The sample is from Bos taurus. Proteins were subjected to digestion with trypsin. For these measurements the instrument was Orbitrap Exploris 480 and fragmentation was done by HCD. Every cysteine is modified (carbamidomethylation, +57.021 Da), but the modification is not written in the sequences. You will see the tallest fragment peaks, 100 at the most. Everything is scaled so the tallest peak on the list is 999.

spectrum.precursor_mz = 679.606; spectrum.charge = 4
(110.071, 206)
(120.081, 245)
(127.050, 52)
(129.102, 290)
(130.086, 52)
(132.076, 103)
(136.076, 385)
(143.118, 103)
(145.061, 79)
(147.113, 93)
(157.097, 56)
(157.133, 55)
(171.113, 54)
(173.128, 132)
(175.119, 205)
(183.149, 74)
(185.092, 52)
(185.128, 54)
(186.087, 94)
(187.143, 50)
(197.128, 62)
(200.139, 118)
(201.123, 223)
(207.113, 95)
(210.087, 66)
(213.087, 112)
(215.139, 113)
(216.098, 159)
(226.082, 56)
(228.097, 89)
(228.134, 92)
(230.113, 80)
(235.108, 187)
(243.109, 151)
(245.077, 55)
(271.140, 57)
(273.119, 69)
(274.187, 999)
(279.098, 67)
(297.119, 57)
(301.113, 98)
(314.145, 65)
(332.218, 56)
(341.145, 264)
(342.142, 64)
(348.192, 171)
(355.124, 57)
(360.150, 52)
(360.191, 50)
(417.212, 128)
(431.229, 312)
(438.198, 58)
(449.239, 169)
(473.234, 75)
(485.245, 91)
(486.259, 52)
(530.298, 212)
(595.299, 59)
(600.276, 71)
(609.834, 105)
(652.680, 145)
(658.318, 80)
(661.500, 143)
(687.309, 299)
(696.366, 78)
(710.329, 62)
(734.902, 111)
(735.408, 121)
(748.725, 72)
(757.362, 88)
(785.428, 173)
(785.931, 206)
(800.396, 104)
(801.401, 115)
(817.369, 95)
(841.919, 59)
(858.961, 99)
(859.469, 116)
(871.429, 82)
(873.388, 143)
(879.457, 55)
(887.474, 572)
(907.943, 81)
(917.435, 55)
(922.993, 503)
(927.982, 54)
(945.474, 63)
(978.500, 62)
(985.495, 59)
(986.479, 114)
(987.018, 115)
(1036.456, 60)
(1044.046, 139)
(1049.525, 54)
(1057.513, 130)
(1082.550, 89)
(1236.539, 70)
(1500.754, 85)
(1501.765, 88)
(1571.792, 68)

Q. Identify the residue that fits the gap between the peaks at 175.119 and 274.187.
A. Spacing 99.068 -> valine (V), residue mass 99.068.

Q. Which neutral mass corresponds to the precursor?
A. It is 2714.395 Da, since (m/z − 1.00728) × 4 gives that value.

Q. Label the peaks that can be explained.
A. y1 +R at 175.119 | y2 +V at 274.187 | y11^2 at 609.834 | y13^2 +LH at 734.902 | y14^2 +T at 785.428 | y15^2 +F at 858.961 | y16^2 +G at 887.474 | y17^2 +A at 922.993 | y18^2 +Q at 987.018 | y19^2 +N at 1044.046 | y19^3 at 696.366 | b2 +GS at 145.061 | b4 +TN at 360.150 | b5 +L at 473.234 | b9 at 871.429 | y18-NH3^2 at 978.500 | b2-H2O at 127.050 | b3-H2O at 228.097 | b4-H2O at 342.142 | GVN internal at 271.140 | NQA internal at 314.145 | AIY internal at 348.192 | imm(H) at 110.071 | imm(F) at 120.081 | imm(Y) at 136.076 | y13^2 isotope at 735.408 | y14^2 isotope at 785.931 | y15^2 isotope at 859.469

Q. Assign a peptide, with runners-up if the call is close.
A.
1) GSTNLGVNQAGFTLHSAIYAARPDVR | 0.99